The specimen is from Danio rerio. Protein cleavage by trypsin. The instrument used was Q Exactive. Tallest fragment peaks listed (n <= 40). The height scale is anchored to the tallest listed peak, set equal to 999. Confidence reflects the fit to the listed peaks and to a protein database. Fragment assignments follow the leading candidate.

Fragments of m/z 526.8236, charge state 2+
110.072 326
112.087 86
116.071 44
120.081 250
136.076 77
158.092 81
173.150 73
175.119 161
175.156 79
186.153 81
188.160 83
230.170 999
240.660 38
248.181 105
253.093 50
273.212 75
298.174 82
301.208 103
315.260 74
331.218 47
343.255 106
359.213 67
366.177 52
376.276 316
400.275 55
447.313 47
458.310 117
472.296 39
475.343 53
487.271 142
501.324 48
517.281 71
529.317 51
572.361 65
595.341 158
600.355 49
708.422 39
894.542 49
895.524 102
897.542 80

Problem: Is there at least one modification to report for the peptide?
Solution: Yes, list a TMT 6/10/11-plex tag on the N-terminus.

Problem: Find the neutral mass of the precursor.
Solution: Neutral mass = 2 × (m/z − 1.00728) = 1051.633 Da.

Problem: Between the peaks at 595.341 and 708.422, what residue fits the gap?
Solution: Peak-to-peak difference 113.081; matches leucine or isoleucine (L/I), residue mass 113.084.

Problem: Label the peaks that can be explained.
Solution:
- 175.119: y1 +R
- 458.310: y4 +LIG
- 343.255: b1 +[TMT6plex]-L
- 595.341: b3 +HD
- 708.422: b4 +L
- 158.092: y1-NH3
- 315.260: a1
- 366.177: internal HDL
- 110.072: immonium H
- 112.087: immonium R-NH3
- 230.170: whole tag

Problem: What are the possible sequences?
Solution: [TMT6plex]-LHDLIGR
Assignment confidence: 98%
Next best: n/a

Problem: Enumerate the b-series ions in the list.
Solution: b1, b3 and b4.

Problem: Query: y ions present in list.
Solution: y1 and y4.